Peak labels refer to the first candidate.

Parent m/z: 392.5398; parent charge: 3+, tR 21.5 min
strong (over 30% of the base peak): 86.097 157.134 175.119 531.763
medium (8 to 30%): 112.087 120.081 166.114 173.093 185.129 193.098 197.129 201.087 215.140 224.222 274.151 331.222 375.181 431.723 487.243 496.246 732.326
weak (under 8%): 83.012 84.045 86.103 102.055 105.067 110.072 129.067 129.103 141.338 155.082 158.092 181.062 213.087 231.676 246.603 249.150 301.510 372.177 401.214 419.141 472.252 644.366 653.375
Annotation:
ion	m/z
y1	175.119
y2	331.222
y2 2+	166.114
y4 2+	274.151
y6 2+	375.181
y7 2+	431.723
y8 2+	496.246
y9 2+	531.763
b2	185.129
y1-NH3	158.092
y6-NH3	732.326
y8-H2O 2+	487.243
a2	157.134
int. AE-CO	173.093
int. AE	201.087
int. SDTD	419.141
imm. E-H2O	84.045
imm. L/I	86.097
imm. E	102.055
imm. R-NH3	112.087
Possible sequences:
1. LAEISDTDRR (confidence 99%)
Modifications: none
Chemical formula: C47H82N16O19
Theoretical neutral mass: 1174.5942 Da
Error: +2.8 ppm
Intensity explained: 73%
Bond coverage: 7 of 9
Neutral mass: 1174.598 Da
Residues whose order the peaks leave open: S5-D6, T7-D8

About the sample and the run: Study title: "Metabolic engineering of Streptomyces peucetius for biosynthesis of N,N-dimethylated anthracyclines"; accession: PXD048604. Species of origin: Streptomyces peucetius subsp. caesius. Cleavage enzyme: trypsin. Recorded with HCD fragmentation (instrument: Q Exactive HF).